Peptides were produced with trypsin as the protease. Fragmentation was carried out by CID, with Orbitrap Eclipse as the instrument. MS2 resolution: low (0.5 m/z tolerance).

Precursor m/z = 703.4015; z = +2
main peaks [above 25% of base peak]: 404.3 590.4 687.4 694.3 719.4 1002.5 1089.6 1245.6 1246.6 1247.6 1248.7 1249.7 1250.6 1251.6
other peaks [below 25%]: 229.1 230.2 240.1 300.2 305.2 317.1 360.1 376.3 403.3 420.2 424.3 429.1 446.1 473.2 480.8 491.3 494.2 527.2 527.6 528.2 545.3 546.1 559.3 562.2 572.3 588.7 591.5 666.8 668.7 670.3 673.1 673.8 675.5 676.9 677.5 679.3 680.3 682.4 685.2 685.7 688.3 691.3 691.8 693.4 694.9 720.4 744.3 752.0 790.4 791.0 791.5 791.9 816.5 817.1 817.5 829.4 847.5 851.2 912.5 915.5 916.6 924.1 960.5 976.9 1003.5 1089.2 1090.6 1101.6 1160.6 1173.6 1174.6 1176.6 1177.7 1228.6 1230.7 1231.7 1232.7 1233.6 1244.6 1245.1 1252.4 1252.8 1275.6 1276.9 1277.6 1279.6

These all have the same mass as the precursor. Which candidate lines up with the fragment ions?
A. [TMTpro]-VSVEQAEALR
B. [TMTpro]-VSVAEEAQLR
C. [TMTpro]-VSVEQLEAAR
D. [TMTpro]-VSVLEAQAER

(C)

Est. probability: 0.99
Ion assignments:
- y3 +AAR, 317.1
- y4 +E, 446.1
- y5 +L, 559.3
- y6 +Q, 687.4
- y7 +E, 816.5
- y8 +V, 915.5
- y9 +S, 1002.5
- b1 +[TMTpro]-V, 404.3
- b2 +S, 491.3
- b3 +V, 590.4
- b4 +E, 719.4
- b5 +Q, 847.5
- b6 +L, 960.5
- b7 +E, 1089.6
- b8 +A, 1160.6
- b9 +A, 1231.7
- y2-NH3, 229.1
- y3-NH3, 300.2
- b2-H2O, 473.2
- b3-H2O, 572.3
- b5-H2O, 829.4
- a1, 376.3
- a4, 691.3
- precursor-H2O 2+, 694.3
- b3 isotope, 591.5
- y6 isotope, 688.3
- b4 isotope, 720.4
- y8 isotope, 916.6
- y9 isotope, 1003.5
- b7 isotope, 1090.6
- b9 isotope, 1232.7